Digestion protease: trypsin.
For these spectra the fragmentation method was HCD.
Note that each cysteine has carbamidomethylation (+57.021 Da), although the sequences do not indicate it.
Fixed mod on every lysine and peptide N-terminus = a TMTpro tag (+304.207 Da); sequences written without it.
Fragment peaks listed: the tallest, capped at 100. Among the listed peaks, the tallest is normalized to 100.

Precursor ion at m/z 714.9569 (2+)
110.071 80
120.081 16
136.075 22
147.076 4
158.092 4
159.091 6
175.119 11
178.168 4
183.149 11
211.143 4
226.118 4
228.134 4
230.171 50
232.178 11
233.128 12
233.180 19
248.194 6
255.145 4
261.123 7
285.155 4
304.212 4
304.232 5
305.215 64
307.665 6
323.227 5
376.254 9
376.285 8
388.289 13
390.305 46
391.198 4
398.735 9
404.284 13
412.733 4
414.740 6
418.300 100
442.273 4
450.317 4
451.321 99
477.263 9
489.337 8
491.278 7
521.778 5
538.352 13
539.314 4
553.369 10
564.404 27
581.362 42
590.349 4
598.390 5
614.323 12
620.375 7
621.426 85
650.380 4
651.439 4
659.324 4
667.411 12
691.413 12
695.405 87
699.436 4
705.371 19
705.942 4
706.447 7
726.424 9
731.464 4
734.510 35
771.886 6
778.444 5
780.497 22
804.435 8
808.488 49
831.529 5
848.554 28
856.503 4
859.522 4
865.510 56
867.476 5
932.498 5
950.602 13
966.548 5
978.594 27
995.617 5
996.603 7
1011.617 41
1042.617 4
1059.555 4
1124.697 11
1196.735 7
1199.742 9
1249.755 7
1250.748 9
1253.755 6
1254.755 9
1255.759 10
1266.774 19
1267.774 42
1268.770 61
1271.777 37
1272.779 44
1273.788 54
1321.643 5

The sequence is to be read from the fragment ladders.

The neutral mass is 1427.899 Da for the 2+ precursor at m/z 714.9569.

For the y series, read from the C-terminus and start from water plus a proton (19.018):
y1 451.321: +432.303 = K(+304.21)
y2 564.404: +113.083 = L/I
y3 621.426: +57.022 = G
y4 734.510: +113.084 = L/I
y5 848.554: +114.044 = N
y6 1011.617: +163.063 = Y
Gap between the last y ion and the whole peptide (MH+): 417.29 = L/I with the terminal +304.21

Reading from the N-terminal end, the b series starts at a proton (1.007):
b1 418.300: +417.293 = L/I with the terminal +304.21
b2 581.362: +163.062 = Y
b3 695.405: +114.043 = N
b4 808.488: +113.083 = L/I
b5 865.510: +57.022 = G
b6 978.594: +113.084 = L/I
Last b ion to whole peptide (MH+, less water): 432.30 = K(+304.21)

Record: peptide LYNLGLK, matched; mass 1427.900 Da, calculated. The masses do not tell L from I, so that choice is not read from the ladders.

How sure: confident, 99%
Assigned peaks:
m/z 451.321: y1+
m/z 564.404: y2+
m/z 621.426: y3+
m/z 734.510: y4+
m/z 848.554: y5+
m/z 1011.617: y6+
m/z 418.300: b1+
m/z 581.362: b2+
m/z 695.405: b3+
m/z 808.488: b4+
m/z 865.510: b5+
m/z 978.594: b6+
m/z 831.529: y5-NH3+
m/z 390.305: a1+
m/z 553.369: a2+
m/z 667.411: a3+
m/z 780.497: a4+
m/z 950.602: a6+
m/z 706.447: parent-NH3++
m/z 228.134: int(NL)
m/z 285.155: int(NLG)
m/z 391.198: int(YNL)
m/z 136.075: Y immonium
m/z 305.215: tag ion